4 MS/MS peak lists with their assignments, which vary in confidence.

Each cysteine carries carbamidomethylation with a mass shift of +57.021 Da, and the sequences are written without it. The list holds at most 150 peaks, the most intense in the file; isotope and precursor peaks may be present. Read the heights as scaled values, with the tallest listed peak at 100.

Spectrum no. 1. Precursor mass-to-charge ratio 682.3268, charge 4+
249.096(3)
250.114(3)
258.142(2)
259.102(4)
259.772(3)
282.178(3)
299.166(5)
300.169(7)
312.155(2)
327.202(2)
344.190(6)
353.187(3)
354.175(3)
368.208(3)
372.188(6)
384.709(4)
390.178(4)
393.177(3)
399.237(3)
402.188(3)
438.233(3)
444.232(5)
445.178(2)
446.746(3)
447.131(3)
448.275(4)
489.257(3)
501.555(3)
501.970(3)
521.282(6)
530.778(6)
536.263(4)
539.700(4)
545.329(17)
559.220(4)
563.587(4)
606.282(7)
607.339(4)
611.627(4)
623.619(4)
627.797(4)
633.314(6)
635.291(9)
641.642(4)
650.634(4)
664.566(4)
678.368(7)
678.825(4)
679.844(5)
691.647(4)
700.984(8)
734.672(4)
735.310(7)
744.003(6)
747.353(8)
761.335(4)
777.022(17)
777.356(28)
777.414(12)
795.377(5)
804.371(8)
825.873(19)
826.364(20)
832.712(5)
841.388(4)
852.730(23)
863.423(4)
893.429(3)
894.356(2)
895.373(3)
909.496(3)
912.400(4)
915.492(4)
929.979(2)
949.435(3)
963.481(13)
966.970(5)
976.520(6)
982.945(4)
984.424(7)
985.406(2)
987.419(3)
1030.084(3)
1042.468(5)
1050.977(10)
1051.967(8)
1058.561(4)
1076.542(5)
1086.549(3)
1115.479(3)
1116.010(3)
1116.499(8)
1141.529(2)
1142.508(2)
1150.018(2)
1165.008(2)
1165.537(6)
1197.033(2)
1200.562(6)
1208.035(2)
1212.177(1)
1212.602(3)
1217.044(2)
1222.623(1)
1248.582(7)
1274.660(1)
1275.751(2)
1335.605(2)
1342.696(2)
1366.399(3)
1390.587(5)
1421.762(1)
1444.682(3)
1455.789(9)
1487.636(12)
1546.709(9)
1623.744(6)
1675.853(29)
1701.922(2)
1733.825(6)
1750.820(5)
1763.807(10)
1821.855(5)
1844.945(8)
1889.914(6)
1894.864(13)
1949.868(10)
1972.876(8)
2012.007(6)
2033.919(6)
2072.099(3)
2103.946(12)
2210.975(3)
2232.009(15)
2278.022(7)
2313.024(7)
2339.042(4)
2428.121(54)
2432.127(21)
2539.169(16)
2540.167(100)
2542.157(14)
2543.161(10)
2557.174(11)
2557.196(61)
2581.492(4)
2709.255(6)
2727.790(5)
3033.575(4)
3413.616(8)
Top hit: none found

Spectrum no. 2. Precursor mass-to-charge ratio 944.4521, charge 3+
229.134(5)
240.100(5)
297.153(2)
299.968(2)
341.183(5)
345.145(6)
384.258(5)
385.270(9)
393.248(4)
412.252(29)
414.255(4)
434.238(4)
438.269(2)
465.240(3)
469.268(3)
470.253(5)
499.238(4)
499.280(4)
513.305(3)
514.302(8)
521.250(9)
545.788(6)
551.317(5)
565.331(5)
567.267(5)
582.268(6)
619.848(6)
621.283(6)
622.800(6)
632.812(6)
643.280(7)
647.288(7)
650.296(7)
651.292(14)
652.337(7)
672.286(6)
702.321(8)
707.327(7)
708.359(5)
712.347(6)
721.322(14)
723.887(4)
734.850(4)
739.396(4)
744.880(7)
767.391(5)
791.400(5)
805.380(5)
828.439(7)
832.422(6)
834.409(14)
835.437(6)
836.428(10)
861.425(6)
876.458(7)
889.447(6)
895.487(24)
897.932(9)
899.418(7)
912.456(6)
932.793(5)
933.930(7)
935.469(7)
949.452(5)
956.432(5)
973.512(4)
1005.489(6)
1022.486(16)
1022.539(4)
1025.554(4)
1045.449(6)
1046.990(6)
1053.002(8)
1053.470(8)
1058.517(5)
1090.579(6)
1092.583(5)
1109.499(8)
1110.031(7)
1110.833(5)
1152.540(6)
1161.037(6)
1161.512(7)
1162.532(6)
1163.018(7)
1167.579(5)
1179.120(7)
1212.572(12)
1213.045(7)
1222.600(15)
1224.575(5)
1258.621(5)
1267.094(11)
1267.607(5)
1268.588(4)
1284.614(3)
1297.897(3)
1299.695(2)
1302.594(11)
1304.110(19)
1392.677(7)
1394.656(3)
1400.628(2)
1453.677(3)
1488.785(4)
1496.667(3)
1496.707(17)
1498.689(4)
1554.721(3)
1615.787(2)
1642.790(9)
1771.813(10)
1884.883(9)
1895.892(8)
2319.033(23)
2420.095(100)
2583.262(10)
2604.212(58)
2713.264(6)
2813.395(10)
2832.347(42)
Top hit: VQALTTDSMLEDLGIAESTIAEETSGK plus a sodium ion in place of a proton (+21.982 Da), site not determined, probability 90%
Protein: Fibrous sheath CABYR-binding protein (Fscb, A1EGX6)
Protein positions: 358-384
Assignments: 384.258 [a4]; 412.252 [b4]; 513.305 [b5]; 521.250 [y5]; 567.267 [y11-H2O++]; 650.296 [y6]; 712.347 [b7-NH3]; 721.322 [y7]; 744.880 [y15-NH3++]; 834.409 [y8]; 933.930 [y18-H2O++]; 935.469 [y9]; 1005.489 [y10-NH3]; 1022.486 [y10]; 1109.499 [y21++]; 1222.600 [y12]; 1267.094 [y24++]; 1267.607 [y24++ isotope]; 1302.594 [y25++]; 1392.677 [y14]; 1496.707 [b14]; 1642.790 [y16]; 1771.813 [y17]; 1884.883 [y18]; 2319.033 [y22]; 2420.095 [y23]; 2604.212 [y25]

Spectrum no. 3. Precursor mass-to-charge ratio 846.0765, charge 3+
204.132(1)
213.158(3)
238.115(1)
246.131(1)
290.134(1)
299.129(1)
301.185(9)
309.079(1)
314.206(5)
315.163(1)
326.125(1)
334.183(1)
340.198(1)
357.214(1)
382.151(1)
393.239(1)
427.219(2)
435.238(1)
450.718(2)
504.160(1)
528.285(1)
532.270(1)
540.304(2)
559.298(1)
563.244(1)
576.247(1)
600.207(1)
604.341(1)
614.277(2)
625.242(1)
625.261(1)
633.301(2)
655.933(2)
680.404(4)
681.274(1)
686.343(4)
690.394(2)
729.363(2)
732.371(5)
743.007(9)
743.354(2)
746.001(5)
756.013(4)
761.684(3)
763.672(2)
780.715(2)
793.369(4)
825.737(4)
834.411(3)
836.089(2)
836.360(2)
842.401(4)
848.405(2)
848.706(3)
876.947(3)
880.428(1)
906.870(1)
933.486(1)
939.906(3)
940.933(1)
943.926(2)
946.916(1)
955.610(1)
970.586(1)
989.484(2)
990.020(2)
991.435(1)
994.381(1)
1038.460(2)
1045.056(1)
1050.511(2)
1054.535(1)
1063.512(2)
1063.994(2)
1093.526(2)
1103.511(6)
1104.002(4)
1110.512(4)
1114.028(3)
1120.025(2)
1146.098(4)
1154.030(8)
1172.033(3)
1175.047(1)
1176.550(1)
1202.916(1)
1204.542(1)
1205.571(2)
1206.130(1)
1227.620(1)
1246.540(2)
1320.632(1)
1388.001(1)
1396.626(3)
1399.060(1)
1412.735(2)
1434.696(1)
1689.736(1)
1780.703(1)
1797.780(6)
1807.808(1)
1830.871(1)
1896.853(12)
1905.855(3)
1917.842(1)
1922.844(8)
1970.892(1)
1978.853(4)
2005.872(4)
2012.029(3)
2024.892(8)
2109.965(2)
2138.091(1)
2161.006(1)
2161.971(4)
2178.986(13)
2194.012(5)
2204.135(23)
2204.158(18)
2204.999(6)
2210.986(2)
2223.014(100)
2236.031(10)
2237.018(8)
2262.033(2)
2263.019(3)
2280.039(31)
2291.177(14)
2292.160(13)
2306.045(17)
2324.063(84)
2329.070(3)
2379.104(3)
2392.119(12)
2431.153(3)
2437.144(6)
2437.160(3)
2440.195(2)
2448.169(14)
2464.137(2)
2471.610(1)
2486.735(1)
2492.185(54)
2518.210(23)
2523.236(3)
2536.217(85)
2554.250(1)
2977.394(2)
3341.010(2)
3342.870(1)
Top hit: VLTPTQVMNRPSSISWDGLDPGK plus a calcium ion in place of two protons (+37.947 Da), site not determined, probability 40%; anything else, probability 60%
Assignments: 204.132 [y2]; 213.158 [b2]; 301.185 [y3]; 314.206 [b3]; 563.244 [y10++]; 994.381 [y9-H2O]; 1103.511 [y20-NH3++]; 1154.030 [y21-NH3++]; 1797.780 [y16]; 1896.853 [y17]; 2024.892 [y18]; 2204.999 [y20-H2O]; 2223.014 [y20]; 2236.031 [b20]; 2237.018 [b20 isotope]; 2306.045 [y21-H2O]; 2324.063 [y21]; 2437.144 [y22]; 2536.217 [parent]

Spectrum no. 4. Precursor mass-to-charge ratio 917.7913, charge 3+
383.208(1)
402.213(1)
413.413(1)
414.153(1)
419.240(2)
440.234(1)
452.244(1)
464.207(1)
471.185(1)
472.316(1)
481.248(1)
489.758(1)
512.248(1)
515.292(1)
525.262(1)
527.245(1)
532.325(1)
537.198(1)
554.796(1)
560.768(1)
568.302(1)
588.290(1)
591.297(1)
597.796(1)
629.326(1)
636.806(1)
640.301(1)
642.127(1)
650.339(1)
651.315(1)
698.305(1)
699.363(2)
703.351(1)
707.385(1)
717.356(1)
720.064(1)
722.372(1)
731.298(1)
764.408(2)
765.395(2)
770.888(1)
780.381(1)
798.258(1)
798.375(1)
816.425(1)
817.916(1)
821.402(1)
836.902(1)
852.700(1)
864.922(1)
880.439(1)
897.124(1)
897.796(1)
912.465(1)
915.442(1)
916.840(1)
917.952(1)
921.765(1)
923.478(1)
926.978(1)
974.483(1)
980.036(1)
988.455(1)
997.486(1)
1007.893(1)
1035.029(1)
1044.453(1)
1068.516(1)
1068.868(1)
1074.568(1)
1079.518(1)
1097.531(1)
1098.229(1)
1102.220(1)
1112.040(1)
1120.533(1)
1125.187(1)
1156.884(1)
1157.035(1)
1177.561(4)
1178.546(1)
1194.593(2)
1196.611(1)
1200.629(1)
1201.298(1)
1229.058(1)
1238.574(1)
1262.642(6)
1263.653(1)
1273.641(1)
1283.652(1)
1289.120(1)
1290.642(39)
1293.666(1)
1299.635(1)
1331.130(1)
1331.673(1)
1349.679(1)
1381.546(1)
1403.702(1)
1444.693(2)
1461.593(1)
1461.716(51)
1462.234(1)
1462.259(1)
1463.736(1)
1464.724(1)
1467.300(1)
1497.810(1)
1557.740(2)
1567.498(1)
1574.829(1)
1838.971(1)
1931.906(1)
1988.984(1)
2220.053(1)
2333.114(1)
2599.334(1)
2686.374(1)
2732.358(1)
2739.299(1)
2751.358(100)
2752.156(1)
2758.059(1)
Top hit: GP[+15.9949]PGRP[+15.9949]GLP[+15.9949]GADGLP[+15.9949]GPP[+15.9949]GTM[+15.9949]LMLPFR, probability 35%; anything else, probability 65%
Assignments: 402.213 [y3-NH3]; 419.240 [y3]; 481.248 [b5]; 515.292 [y4-NH3]; 525.262 [P[+15.9949]GLP[+15.9949]GA internal]; 527.245 [P[+15.9949]GADGL internal]; 532.325 [y4]; 560.768 [b12++]; 597.796 [y10++]; 636.806 [b14-H2O++]; 651.315 [b7]; 764.408 [b8]; 816.425 [y15++]; 864.922 [y16-H2O++]; 923.478 [y7]; 988.455 [b21++]; 1079.518 [y21++]; 1120.533 [b12]; 1177.561 [b13]; 1194.593 [y10]; 1262.642 [a14]; 1263.653 [a14 isotope]; 1273.641 [y11-H2O]; 1289.120 [b26++]; 1290.642 [b14]; 1403.702 [b15]; 1444.693 [y13-NH3]; 1461.716 [y13]; 1557.740 [b17]; 1574.829 [y14]; 2220.053 [b23]; 2333.114 [b24]; 2751.358 [parent]

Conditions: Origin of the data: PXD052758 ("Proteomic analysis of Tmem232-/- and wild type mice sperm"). Species sampled: Mus musculus. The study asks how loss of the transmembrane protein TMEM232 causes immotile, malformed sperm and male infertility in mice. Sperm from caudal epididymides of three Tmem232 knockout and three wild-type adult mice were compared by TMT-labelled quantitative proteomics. Cleavage enzyme: trypsin. Acquired on timsTOF Pro. The peak lists were processed by MaxQuant, which moves fragments of known charge to their 1+ m/z.